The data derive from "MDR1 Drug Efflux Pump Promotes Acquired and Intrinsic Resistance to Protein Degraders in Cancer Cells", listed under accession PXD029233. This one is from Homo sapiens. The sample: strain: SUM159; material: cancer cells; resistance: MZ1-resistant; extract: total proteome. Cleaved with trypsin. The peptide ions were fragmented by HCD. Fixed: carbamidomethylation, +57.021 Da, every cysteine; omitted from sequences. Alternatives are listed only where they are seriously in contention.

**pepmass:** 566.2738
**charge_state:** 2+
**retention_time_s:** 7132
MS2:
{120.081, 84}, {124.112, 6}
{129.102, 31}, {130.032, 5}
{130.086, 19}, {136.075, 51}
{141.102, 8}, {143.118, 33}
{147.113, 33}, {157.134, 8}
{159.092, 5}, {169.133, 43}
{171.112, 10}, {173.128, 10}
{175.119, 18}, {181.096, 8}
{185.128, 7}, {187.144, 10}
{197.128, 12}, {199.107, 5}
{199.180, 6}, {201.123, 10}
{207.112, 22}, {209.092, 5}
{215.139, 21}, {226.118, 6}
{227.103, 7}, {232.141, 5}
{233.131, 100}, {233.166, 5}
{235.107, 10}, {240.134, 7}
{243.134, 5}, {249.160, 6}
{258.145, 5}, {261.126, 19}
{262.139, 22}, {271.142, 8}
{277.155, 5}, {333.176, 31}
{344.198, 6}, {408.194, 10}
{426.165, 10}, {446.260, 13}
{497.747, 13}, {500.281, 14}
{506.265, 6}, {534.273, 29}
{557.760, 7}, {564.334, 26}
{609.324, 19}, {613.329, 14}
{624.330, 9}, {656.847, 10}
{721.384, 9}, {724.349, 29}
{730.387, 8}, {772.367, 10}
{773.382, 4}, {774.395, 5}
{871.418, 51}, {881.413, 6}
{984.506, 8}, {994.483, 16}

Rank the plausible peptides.
M(+15.99)LFDYLADK
Conf.: 0.99

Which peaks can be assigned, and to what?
[(120.081, "F immonium"), (129.102, "y1-H2O"), (130.086, "y1-NH3"), (136.075, "Y immonium"), (147.113, "y1"), (157.134, "internal LA-CO"), (185.128, "internal LA"), (197.128, "b2-CH4SO"), (233.131, "a2"), (249.160, "internal YL-CO"), (261.126, "b2"), (262.139, "y2"), (277.155, "internal YL"), (333.176, "y3"), (344.198, "b3-CH4SO"), (408.194, "b3"), (426.165, "internal FDY"), (446.260, "y4"), (534.273, "p-CH4SO++"), (557.760, "p-NH3++"), (609.324, "y5"), (724.349, "y6"), (871.418, "y7"), (984.506, "y8")]

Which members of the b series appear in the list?
b2 and b3.

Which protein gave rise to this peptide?
Eukaryotic translation initiation factor 3 subunit E (EIF3E, P60228), residues 112 to 120.